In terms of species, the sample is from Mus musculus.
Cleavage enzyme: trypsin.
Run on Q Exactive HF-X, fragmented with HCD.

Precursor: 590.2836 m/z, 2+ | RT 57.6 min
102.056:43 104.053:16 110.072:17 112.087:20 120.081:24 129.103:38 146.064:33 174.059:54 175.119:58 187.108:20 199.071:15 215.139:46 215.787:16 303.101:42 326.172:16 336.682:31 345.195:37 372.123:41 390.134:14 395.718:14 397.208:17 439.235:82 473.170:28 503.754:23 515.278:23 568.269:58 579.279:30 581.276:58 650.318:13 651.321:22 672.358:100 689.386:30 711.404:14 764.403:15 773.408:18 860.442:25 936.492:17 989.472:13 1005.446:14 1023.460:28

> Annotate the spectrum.
y1 +R 175.119 | y5 689.386 | y5²⁺ 345.195 | y6²⁺ +T 395.718 | y7²⁺ +S 439.235 | y8²⁺ +E 503.754 | b1 +(+42.01)-M 174.059 | b2 +E 303.101 | b3 +S 390.134 | b8 1005.446 | y5-NH3 672.358 | y5-NH3²⁺ 336.682 | y6-NH3 773.408 | y7-NH3 860.442 | y8-NH3 989.472 | b3-H2O 372.123 | b4-H2O 473.170 | a1 146.064 | precursor-H2O²⁺ 581.276 | Imm-E 102.056 | Imm-M 104.053 | Imm-R-NH3 112.087 | Imm-F 120.081

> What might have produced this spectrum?
* (+42.01)-MESTPFNRR, 99%

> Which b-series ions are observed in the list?
b1, b2, b3 and b8.

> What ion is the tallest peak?
m/z 672.358, ion y5-NH3, the last 5 residues (PFNRR), charge 1+ after loss of ammonia.

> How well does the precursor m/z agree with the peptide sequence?
We calculate m/z 590.2824, so the error is +2.0 ppm.